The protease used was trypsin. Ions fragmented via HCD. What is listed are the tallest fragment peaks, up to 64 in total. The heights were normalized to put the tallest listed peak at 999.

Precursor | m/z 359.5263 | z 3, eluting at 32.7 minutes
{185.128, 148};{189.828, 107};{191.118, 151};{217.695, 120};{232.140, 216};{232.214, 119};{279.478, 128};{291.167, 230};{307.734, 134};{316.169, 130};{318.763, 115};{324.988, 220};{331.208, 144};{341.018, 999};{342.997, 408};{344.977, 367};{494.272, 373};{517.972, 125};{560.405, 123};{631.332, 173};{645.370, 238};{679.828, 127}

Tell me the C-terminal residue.
R = arginine.

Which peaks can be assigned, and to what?
232.140: y2 +GR; 331.208: y3 +V; 494.272: y4 +Y; 631.332: y5 +H; 316.169: y5^2+; 185.128: b2 +IA

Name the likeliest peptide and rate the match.
IAFNHYVGR
Estimated confidence: near certain

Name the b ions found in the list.
b2.

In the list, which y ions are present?
y2, y3, y4 and y5.

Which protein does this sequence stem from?
SbsA Ig-like domain-containing protein (CT2013, Q8KAY5), residues 59 to 67.

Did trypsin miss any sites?
No site was missed.